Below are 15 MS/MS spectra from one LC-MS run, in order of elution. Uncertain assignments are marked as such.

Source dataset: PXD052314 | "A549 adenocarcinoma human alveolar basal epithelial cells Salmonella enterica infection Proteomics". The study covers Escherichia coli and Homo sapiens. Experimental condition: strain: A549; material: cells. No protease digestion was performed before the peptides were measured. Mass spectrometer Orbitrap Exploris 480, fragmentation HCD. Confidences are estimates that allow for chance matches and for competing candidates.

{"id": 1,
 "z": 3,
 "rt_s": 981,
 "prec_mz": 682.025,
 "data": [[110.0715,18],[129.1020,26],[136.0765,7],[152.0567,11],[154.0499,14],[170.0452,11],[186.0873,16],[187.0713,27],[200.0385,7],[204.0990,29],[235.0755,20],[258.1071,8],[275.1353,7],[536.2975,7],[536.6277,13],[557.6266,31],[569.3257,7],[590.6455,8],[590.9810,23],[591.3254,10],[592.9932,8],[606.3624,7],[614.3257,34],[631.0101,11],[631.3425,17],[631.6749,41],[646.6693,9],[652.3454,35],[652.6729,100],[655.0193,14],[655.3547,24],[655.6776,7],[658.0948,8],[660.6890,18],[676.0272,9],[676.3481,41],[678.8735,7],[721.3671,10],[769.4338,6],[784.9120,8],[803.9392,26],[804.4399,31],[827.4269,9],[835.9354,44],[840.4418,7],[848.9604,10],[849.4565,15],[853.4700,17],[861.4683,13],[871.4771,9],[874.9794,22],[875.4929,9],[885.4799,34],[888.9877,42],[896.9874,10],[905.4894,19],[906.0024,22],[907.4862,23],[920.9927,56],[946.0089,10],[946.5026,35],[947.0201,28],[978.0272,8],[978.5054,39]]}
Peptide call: SM[Oxidation]IKKPRPTRAEGSDVANA, strong
Formula: C84H146N28O29S
Neutral mass: 2043.053 Da
Peak assignments:
186.0873 y2-H2O
187.0713 y2-NH3
204.0990 y2
235.0755 b2
258.1071 y3-NH3
275.1353 y3
606.3624 b10++
676.0272 precursor-H2O+++
676.3481 precursor-NH3+++
784.9120 y15++
827.4269 b15-NH3++
835.9354 b15++
840.4418 y16-NH3++
848.9604 y16++
849.4565 y16++ 13C
885.4799 b16++
896.9874 y17-NH3++
905.4894 y17++
920.9927 b17++
978.0272 b18++

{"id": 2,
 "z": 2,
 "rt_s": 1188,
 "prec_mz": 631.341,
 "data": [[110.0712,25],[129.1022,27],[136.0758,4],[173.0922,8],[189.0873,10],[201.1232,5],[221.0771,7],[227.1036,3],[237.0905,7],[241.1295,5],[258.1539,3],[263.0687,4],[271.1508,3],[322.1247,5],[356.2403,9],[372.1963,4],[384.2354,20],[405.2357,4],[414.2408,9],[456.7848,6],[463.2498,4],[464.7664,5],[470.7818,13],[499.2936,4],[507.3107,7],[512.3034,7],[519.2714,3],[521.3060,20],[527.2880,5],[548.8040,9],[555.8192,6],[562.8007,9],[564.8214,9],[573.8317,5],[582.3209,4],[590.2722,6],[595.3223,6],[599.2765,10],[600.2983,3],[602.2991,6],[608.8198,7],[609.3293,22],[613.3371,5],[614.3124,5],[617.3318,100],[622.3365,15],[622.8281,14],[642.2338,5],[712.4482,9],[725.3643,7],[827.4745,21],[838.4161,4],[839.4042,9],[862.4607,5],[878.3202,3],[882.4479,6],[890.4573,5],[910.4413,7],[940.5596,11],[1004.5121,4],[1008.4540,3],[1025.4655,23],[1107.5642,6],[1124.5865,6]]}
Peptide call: KRDLAKDITSD, very strong
Formula: C52H92N16O20
Neutral mass: 1260.667 Da
Peak assignments:
221.0771 y2
322.1247 y3
405.2357 b7-H2O++
414.2408 b7++
470.7818 b8++
512.3034 b9-H2O++
521.3060 b9++
555.8192 b10-H2O++
564.8214 b10++
622.3365 precursor-H2O++
622.8281 precursor-NH3++
712.4482 b6
827.4745 b7
862.4607 y8
940.5596 b8
Probable co-eluting peptide: RNIPEDNADM[Oxidation]A (2+), giving y2 237.0905, b2 271.1508, b3 384.2354, b7 839.4042, y8 878.3202, b8 910.4413, b9 1025.4655

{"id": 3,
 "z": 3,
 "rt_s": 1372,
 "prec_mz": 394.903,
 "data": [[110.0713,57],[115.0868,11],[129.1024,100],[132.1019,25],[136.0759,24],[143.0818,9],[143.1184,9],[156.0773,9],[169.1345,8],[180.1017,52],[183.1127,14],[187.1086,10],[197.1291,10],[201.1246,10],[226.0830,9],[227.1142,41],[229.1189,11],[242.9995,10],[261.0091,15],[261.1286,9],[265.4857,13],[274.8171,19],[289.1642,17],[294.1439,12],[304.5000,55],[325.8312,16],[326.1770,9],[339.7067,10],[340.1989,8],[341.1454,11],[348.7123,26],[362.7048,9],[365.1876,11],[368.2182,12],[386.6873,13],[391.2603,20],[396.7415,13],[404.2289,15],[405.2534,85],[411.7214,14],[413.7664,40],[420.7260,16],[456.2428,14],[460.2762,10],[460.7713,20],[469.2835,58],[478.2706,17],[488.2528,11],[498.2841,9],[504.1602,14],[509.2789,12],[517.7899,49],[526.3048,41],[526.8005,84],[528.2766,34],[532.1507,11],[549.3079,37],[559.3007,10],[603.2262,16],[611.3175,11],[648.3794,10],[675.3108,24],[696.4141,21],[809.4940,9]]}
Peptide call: KRKPADLQNL, strong
Formula: C51H91N17O15
Neutral mass: 1181.687 Da
Peak assignments:
132.1019 y1
229.1189 y2-NH3
339.7067 b6-H2O++
340.1989 b6-NH3++
348.7123 b6++
396.7415 b7-NH3++
405.2534 b7++
460.2762 b8-H2O++
460.7713 b8-NH3++
469.2835 b8++
517.7899 b9-NH3++
526.3048 b9++
696.4141 b6
809.4940 b7

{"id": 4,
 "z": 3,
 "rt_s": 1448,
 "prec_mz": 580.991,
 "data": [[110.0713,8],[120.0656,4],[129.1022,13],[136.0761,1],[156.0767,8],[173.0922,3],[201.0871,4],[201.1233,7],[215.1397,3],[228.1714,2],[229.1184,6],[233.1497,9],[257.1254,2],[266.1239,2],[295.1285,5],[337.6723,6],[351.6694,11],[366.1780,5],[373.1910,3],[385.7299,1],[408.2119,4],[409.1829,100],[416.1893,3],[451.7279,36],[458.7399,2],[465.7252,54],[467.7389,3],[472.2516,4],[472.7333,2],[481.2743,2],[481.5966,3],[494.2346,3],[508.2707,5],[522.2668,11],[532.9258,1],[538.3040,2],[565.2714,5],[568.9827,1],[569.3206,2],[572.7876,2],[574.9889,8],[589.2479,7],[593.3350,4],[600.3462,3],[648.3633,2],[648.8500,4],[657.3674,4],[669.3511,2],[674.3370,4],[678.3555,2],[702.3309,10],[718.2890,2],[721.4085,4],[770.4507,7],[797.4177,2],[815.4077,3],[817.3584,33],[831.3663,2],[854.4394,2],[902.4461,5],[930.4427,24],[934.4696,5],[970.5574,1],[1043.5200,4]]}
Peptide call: EAVKQGSATVGLKSKTH, strong
Formula: C74H129N23O25
Neutral mass: 1739.951 Da
Peak assignments:
110.0713 immonium H
156.0767 y1
173.0922 a2
201.0871 b2
257.1254 y2
385.7299 y7++
472.2516 y4
481.2743 y14+++
538.3040 b5-H2O
574.9889 precursor-H2O+++
593.3350 y12++
600.3462 y5
648.3633 y13-H2O++
648.8500 y13-NH3++
657.3674 y13++
721.4085 y14++
770.4507 y7
854.4394 b9-H2O
970.5574 y9
Probable co-eluting peptide: VEHQAHDILT (2+), giving y1 120.0656, b2 229.1184, y2 233.1497, b3 366.1780, b4 494.2346, b5 565.2714, b6 702.3309, y7 797.4177, b7 817.3584, b8 930.4427, y8 934.4696

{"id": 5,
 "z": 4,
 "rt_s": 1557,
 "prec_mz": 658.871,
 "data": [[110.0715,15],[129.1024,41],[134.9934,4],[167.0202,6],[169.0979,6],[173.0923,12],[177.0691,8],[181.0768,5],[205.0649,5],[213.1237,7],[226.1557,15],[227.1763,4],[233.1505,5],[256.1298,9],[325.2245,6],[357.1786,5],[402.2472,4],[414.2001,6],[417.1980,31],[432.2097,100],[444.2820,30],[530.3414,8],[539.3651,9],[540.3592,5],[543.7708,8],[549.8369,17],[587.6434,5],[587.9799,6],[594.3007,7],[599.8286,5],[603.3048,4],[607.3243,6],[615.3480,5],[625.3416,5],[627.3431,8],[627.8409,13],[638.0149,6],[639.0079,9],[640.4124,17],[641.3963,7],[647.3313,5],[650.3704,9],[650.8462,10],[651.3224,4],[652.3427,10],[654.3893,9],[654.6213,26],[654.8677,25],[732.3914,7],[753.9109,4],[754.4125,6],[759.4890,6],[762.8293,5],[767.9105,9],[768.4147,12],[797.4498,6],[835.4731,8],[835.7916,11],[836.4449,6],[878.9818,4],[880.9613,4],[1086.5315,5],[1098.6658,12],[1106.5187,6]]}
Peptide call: KNSQKIDRLDGAHAPELTKKVQR, strong
Formula: C112H194N38O35
Neutral mass: 2631.455 Da
Peak assignments:
110.0715 immonium H
357.1786 int(LDGA)
402.2472 y3
530.3414 y4
549.8369 y9++
587.6434 b16+++
587.9799 b16+++ 13C
599.8286 b10++
625.3416 b17+++
654.6213 precursor-NH3++++
654.8677 precursor-NH3++++ 13C
732.3914 b13++
759.4890 y6
767.9105 b14++
768.4147 b14++ 13C
797.4498 y21+++
835.4731 y22+++
880.9613 b16++
1098.6658 y9

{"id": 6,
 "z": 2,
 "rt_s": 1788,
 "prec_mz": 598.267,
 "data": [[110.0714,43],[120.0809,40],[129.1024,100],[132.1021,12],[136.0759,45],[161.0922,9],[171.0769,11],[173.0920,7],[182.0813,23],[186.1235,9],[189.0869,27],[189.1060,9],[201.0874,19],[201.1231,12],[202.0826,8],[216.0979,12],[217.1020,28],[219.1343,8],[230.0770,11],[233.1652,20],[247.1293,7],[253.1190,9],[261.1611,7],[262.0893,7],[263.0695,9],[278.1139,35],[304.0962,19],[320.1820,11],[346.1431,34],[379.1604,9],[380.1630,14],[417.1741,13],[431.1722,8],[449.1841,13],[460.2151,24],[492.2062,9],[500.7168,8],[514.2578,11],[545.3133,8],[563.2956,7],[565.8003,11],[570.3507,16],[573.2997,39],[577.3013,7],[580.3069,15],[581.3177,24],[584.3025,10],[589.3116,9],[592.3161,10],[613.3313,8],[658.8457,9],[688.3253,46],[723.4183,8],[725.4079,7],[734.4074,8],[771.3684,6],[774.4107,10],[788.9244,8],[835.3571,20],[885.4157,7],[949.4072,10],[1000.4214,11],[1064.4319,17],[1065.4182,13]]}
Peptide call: SRSEIDM[Oxidation]NDI, very strong
Formula: C46H78N14O21S
Neutral mass: 1194.519 Da
Peak assignments:
132.1021 y1
247.1293 y2
460.2151 b4
573.2997 b5
688.3253 b6
771.3684 b7-CH4SO
835.3571 b7
949.4072 b8
1064.4319 b9

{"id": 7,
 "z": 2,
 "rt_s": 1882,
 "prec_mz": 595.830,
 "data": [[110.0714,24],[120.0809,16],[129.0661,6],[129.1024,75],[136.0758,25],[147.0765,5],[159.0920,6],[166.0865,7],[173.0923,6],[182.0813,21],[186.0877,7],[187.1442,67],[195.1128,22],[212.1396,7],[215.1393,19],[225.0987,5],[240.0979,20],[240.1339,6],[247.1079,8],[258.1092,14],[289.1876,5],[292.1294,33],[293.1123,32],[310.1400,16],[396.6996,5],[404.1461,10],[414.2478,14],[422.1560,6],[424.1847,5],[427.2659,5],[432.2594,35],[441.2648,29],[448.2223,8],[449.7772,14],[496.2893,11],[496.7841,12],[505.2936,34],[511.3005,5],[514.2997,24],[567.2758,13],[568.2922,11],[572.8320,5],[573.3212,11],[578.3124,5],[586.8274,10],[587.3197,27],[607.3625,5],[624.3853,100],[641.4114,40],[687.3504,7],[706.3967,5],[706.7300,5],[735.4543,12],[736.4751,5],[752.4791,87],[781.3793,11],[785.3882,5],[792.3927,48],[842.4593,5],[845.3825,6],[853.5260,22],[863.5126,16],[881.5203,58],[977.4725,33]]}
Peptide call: RLSGPLKEQY, very strong
Formula: C53H87N15O16
Neutral mass: 1189.645 Da
Peak assignments:
136.0758 immonium Y
182.0813 y1
240.0979 int(EQ-H2O)
258.1092 int(EQ)
292.1294 y2-H2O
293.1123 y2-NH3
310.1400 y2
414.2478 b4
422.1560 y3-NH3
432.2594 b8-H2O++
441.2648 b8++
496.2893 b9-H2O++
496.7841 b9-NH3++
505.2936 b9++
511.3005 b5
567.2758 y4
586.8274 precursor-H2O++
587.3197 precursor-NH3++
607.3625 b6-NH3
624.3853 b6
735.4543 b7-NH3
752.4791 b7
853.5260 a8
863.5126 b8-H2O
881.5203 b8

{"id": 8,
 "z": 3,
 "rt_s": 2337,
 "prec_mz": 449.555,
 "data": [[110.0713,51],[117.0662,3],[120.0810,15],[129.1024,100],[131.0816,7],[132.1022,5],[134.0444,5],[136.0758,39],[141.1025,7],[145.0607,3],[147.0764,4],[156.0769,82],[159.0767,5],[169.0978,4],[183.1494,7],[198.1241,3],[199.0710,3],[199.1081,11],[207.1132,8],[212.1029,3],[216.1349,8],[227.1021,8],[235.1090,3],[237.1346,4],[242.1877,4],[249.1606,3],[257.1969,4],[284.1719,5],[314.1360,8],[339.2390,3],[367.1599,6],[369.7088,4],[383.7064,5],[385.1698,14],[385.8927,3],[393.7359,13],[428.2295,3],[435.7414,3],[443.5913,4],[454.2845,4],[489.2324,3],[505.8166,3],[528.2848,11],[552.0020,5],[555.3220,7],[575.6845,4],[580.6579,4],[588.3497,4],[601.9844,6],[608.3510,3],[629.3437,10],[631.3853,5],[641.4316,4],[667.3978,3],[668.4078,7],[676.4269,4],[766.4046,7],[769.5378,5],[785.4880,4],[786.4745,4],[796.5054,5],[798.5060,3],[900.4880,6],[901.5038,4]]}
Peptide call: SGM[Oxidation]GPDYRVLVH, strong
Formula: C58H91N17O18S
Neutral mass: 1345.643 Da
Peak assignments:
110.0713 immonium H
117.0662 a2
136.0758 immonium Y
145.0607 b2
156.0769 y1
237.1346 y2-H2O
393.7359 y6++
528.2848 y9++
786.4745 y6
901.5038 y7

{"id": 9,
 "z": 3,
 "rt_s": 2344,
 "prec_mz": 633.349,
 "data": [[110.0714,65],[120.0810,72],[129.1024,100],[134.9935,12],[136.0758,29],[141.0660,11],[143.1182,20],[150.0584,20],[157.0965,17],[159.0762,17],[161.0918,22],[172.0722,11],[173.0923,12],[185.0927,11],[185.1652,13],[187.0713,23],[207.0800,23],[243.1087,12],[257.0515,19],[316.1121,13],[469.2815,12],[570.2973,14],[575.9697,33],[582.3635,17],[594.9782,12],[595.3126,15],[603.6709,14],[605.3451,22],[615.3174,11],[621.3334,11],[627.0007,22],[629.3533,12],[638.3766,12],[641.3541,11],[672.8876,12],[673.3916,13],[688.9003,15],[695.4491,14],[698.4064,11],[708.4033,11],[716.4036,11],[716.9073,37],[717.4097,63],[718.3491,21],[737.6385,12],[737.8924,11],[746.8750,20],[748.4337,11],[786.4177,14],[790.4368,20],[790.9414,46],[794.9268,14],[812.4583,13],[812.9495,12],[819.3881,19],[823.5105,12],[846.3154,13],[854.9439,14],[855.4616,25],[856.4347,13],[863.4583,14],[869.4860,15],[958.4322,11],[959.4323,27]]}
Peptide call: SPGKVLLQSKDQITAGNAA, strong
Formula: C81H140N24O28
Neutral mass: 1897.025 Da
Peak assignments:
157.0965 a2
161.0918 y2
185.0927 b2
469.2815 b5
582.3635 b6
641.3541 b12++
688.9003 b13-H2O++
695.4491 b7
748.4337 b14++
812.4583 b16++
823.5105 b8
869.4860 b17++

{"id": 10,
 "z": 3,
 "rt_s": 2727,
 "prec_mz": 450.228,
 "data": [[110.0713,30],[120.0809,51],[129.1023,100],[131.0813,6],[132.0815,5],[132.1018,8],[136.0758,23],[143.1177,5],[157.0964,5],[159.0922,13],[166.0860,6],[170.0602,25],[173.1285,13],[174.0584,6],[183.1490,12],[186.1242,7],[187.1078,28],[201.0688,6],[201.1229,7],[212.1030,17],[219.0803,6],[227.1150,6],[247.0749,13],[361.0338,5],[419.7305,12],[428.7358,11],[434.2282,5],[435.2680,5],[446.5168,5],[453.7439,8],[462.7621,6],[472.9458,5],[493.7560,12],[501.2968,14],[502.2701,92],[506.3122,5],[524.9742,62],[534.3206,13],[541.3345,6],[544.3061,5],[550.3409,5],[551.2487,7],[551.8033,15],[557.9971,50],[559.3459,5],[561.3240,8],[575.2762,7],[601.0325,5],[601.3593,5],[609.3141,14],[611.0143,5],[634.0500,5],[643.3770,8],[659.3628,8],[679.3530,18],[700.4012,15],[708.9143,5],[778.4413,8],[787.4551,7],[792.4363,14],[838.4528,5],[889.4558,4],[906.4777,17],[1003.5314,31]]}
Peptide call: MDVPNIKRNDF, very strong
Formula: C58H93N17O18S
Neutral mass: 1347.662 Da
Peak assignments:
120.0809 immonium F
166.0860 y1
219.0803 a2
247.0749 b2
453.7439 y7++
493.7560 y8-NH3++
502.2701 y8++
551.8033 y9++
609.3141 y10++
679.3530 y5
792.4363 y6
889.4558 y7-NH3
906.4777 y7
1003.5314 y8

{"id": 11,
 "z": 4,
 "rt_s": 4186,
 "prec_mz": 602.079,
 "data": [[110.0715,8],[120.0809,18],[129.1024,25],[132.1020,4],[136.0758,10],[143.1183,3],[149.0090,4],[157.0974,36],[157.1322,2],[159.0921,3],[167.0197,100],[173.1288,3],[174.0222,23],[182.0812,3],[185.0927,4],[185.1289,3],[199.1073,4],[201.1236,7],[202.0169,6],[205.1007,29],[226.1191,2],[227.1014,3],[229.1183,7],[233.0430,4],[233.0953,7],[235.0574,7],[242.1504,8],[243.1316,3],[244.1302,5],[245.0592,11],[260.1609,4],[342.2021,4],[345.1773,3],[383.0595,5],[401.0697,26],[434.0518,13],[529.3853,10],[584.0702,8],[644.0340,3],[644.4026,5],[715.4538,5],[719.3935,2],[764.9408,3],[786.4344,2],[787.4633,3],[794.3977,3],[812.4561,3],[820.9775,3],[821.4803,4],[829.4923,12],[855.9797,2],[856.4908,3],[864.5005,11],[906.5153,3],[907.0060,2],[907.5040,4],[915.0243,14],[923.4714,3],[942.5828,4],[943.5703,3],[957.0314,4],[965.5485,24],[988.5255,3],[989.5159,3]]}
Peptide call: TMSGVTTSLRFPGQLNADLRKL, very strong
Formula: C104H177N31O32S
Neutral mass: 2404.287 Da
Peak assignments:
120.0809 immonium F
132.1020 y1
205.1007 a2
226.1191 int(SGV-H2O)
233.0953 b2
244.1302 int(SGV)
345.1773 int(SGVT)
529.3853 y4
644.0340 y17+++
644.4026 y5
715.4538 y6
812.4561 y7-NH3
820.9775 y14++
821.4803 y14++ 13C
829.4923 y7
855.9797 y15-NH3++
864.5005 y15++
906.5153 y16-NH3++
915.0243 y16++
942.5828 y8
957.0314 y17-NH3++
965.5485 y17++

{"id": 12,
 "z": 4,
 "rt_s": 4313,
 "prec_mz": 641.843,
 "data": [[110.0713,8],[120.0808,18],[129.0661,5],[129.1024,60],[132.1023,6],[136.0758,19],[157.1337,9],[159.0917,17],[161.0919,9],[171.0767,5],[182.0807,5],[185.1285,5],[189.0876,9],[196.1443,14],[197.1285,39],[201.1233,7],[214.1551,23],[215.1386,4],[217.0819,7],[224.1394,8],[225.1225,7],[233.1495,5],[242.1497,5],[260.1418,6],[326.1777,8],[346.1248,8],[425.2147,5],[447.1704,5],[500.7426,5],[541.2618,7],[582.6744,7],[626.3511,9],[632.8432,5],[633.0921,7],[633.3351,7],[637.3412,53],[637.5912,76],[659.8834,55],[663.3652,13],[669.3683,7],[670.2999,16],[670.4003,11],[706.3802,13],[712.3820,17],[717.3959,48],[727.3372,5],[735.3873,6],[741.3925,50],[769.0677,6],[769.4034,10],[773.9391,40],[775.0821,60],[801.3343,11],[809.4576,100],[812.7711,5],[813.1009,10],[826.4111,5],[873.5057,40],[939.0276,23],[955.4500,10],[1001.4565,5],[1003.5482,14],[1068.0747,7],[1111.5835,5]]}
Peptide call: QLTSEEMKAIDGLNRNVRYLTL, very strong
Formula: C110H186N32O36S
Neutral mass: 2563.343 Da
Peak assignments:
132.1023 y1
136.0758 immonium Y
157.1337 int(AI-CO)
161.0919 int(TS-CO)
171.0767 int(TS-H2O)
185.1285 int(AI)
189.0876 int(TS)
214.1551 a2
215.1386 y2-H2O
217.0819 int(SE)
224.1394 b2-H2O
225.1225 b2-NH3
233.1495 y2
242.1497 b2
260.1418 int(MK)
346.1248 int(SEE)
447.1704 int(TSEE)
500.7426 b9-H2O++
541.2618 b5-H2O
582.6744 y15+++
626.3511 y16+++
637.3412 precursor-H2O++++
637.5912 precursor-NH3++++
659.8834 y11++
669.3683 y17+++
670.2999 b6-H2O
712.3820 y18+++
717.3959 y12++
741.3925 y19+++
773.9391 y13++
775.0821 y20+++
809.4576 y14++
812.7711 y21+++
813.1009 y21+++ 13C
873.5057 y15++
939.0276 y16++
1001.4565 b9-NH3
1003.5482 y17++
1068.0747 y18++
1111.5835 y19++

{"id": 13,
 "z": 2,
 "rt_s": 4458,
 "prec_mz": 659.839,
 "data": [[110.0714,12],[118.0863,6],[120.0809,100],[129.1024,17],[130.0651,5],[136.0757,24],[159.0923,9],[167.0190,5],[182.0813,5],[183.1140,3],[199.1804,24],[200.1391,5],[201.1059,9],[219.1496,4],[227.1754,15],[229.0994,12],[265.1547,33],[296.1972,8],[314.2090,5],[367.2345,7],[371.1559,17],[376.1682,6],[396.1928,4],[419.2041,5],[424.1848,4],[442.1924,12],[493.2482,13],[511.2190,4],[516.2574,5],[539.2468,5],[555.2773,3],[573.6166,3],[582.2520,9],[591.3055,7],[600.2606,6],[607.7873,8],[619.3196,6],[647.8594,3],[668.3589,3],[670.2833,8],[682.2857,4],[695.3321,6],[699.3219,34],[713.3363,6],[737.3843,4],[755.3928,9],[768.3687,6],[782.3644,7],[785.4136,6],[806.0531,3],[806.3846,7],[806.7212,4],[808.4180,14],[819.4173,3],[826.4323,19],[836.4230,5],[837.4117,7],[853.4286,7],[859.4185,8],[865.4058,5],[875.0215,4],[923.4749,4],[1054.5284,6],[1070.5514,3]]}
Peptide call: IISAPSADAPMFV, very strong
Formula: C60H95N13O18S
Neutral mass: 1317.663 Da
Peak assignments:
118.0863 y1
120.0809 immonium F
199.1804 a2
201.1059 int(PM-CO)
227.1754 b2
229.0994 int(PM)
265.1547 y2
296.1972 b3-H2O
314.2090 b3
367.2345 b4-H2O
371.1559 int(PSAD)
376.1682 int(PMF)
396.1928 y3
442.1924 int(PSADA)
493.2482 y4
539.2468 int(PSADAP)
737.3843 b8-H2O
755.3928 b8
808.4180 b9-H2O
826.4323 b9
923.4749 b10
1054.5284 b11

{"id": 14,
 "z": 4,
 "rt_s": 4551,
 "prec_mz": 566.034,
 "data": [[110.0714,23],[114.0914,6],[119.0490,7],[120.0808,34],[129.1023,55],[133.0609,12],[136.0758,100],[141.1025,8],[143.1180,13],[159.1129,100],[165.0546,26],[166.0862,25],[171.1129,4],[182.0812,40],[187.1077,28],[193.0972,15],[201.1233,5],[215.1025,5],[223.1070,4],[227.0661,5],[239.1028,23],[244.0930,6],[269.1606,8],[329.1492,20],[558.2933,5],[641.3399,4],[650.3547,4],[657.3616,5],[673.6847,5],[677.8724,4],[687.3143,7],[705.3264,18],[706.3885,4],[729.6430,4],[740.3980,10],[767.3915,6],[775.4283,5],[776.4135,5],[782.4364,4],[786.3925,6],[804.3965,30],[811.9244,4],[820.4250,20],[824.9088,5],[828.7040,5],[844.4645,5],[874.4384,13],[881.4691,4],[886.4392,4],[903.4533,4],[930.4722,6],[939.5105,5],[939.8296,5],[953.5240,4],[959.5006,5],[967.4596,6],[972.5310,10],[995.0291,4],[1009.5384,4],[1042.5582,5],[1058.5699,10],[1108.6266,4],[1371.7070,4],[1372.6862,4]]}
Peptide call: DQSYKPDENEVRTLFGLHL, weak
Neutral mass: 2260.107 Da
Peak assignments:
110.0714 immonium H
114.0914 y1-H2O
120.0808 immonium F
136.0758 immonium Y
227.0661 b2-NH3
244.0930 b2
269.1606 y2
641.3399 y11-NH3++
811.9244 y14-NH3++
820.4250 y14++
1009.5384 y17++

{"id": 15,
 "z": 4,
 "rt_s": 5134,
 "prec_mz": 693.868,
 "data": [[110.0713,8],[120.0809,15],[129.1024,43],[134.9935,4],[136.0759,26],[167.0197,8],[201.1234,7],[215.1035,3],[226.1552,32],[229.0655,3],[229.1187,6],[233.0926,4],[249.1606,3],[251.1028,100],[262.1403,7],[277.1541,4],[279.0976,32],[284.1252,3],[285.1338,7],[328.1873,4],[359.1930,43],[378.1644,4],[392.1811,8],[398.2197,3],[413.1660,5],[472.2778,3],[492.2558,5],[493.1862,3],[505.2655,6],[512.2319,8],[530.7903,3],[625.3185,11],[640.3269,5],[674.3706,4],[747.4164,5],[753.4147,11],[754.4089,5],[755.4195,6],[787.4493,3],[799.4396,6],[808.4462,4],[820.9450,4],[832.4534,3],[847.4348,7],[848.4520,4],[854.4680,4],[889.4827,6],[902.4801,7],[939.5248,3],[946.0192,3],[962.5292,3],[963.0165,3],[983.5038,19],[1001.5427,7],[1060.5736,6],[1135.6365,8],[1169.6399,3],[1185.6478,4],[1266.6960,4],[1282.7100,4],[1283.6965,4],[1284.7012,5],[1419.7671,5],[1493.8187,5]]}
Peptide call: DYVDLYLIHFPVSVKPGEEVIPKD, strong
Formula: C131H198N28O38
Neutral mass: 2771.443 Da
Peak assignments:
110.0713 immonium H
120.0809 immonium F
136.0759 immonium Y
201.1234 int(DL-CO)
215.1035 int(VD)
226.1552 int(KP)
229.1187 int(DL)
249.1606 int(LY-CO)
251.1028 a2
262.1403 y2
277.1541 int(LY)
279.0976 b2
284.1252 int(PGE)
285.1338 int(HF)
328.1873 int(VDL)
359.1930 y3
378.1644 b3
392.1811 int(DLY)
398.2197 int(IHF)
413.1660 int(PGEE)
472.2778 y4
492.2558 y9++
493.1862 b4
505.2655 int(DLYL)
512.2319 int(PGEEV)
625.3185 int(PGEEVI)
640.3269 b10++
747.4164 y14++
820.9450 y15++
889.4827 y16++
946.0192 y17++
983.5038 y9
1493.8187 y14